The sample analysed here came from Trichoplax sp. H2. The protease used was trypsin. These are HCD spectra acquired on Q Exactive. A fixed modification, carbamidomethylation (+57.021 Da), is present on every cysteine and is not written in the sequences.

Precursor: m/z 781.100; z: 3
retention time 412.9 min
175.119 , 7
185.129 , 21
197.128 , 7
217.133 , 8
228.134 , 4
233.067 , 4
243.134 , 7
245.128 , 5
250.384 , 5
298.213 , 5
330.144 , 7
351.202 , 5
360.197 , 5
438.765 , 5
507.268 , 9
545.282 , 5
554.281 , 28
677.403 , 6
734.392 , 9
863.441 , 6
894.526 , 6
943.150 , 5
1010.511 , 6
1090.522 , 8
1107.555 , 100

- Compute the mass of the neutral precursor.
  Computed: 2340.278 Da. Method: (m/z − 1.00728) × 3.

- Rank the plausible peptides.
  AIIEPVATVLNIPFENIFANR (confident, 99%)

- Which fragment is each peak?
    1107.555 y9
  554.281 y9 2+
  185.129 b2
  734.392 y6
  507.268 y4
  1090.522 y9-NH3
  217.133 int PF-CO
  243.134 int IE
  175.119 y1
  197.128 int PV
  863.441 y7
  1010.511 y8
  894.526 b9
  298.213 b3
  245.128 int PF
  545.282 y9-H2O 2+
  360.197 y3
  228.134 int LN

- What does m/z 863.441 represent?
  The signal at m/z 863.441 corresponds to y7, namely the last 7 residues (ENIFANR), charge 1+.

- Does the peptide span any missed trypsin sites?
  None.

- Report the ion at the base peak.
  The peak at m/z 1107.555 belongs to y9, i.e. the last 9 residues (PFENIFANR), charge 1+.